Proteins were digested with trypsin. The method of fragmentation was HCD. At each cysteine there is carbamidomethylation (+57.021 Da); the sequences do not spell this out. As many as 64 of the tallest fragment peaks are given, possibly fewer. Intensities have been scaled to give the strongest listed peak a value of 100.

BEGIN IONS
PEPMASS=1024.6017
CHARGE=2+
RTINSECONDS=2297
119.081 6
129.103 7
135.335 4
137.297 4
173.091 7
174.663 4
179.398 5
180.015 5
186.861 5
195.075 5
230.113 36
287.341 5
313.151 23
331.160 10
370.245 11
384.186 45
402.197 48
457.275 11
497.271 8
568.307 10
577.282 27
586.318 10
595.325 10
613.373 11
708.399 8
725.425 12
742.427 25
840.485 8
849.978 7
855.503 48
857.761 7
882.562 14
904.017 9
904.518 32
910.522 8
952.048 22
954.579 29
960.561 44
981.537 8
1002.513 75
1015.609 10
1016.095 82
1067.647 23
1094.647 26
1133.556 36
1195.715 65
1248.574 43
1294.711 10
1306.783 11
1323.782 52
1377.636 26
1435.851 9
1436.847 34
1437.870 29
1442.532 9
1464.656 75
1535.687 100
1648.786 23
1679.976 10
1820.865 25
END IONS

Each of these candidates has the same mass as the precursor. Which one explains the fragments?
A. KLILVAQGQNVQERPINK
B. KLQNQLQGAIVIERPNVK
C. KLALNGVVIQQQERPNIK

B

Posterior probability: 99%
Marked peaks: y1-H2O 129.103 | b3 370.245 | y4 457.275 | b5-NH3 595.325 | y5 613.373 | b6-NH3 708.399 | b6 725.425 | y6 742.427 | y7 855.503 | y16++ 904.017 | b8 910.522 | y17-NH3++ 952.048 | y8 954.579 | y17++ 960.561 | b9 981.537 | prec-H2O++ 1015.609 | prec-NH3++ 1016.095 | y9 1067.647 | b10 1094.647 | y11 1195.715 | b12 1306.783 | y12 1323.782 | b13 1435.851 | y13 1436.847